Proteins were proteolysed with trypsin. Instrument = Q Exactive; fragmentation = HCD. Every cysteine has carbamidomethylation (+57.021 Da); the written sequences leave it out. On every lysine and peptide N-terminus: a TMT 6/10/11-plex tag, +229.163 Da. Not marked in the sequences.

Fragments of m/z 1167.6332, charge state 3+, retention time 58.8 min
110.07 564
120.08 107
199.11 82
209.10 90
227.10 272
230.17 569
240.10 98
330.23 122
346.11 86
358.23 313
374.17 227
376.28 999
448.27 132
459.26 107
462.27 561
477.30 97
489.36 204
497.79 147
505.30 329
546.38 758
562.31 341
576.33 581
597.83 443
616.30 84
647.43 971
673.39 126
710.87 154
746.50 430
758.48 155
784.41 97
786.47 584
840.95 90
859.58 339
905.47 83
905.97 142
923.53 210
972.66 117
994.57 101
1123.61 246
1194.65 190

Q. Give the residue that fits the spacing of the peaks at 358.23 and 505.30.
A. They sit 147.07 apart, and that matches phenylalanine (F) (residue mass 147.07).

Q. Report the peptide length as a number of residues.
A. 27 residues.

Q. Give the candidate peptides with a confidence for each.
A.
* QFAPIHAEAPEFIEM[Oxidation]SVEQEILVTGIK (0.99)

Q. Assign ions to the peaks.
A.
376.28  y1 +K
489.36  y2 +I
546.38  y3 +G
647.43  y4 +T
746.50  y5 +V
859.58  y6 +L
972.66  y7 +I
358.23  b1 +Q
505.30  b2 +F
576.33  b3 +A
673.39  b4 +P
786.47  b5 +I
923.53  b6 +H
462.27  b6^2+
994.57  b7 +A
497.79  b7^2+
1123.61  b8 +E
562.31  b8^2+
1194.65  b9 +A
597.83  b9^2+
710.87  b11^2+ +PE
784.41  b12^2+ +F
840.95  b13^2+ +I
905.47  b14^2+ +E
330.23  a1
477.30  a2
758.48  a5
199.11  int(PE-28)
209.10  int(HA)
227.10  int(PE)
374.17  int(PEF)
616.30  int(PEFIE)
110.07  H immonium
120.08  F immonium
230.17  cleaved tag
905.97  b14^2+ 13C